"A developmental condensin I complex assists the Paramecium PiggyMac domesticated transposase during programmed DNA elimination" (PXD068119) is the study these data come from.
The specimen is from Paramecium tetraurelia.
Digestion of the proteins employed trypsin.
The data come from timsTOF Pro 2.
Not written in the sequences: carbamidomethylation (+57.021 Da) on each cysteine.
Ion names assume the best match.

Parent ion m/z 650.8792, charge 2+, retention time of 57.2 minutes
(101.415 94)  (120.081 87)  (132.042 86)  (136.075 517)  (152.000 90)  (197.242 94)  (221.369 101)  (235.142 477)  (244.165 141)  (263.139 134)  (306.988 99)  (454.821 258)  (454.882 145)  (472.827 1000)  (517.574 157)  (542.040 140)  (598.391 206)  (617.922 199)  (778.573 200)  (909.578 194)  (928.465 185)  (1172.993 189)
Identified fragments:
m/z 136.075: immonium Y
m/z 235.142: a2
m/z 244.165: y2
m/z 263.139: b2
m/z 598.391: y5
m/z 909.578: y8
Proposed peptide: YVEPTIILQPK
How sure: strong, 90%
Mass error: +0.0 ppm | Cleavages seen: 4 of 10 | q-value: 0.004 | Residues whose order the peaks leave open: Y1-V2, P4-I6, I7-Q9, P10-K11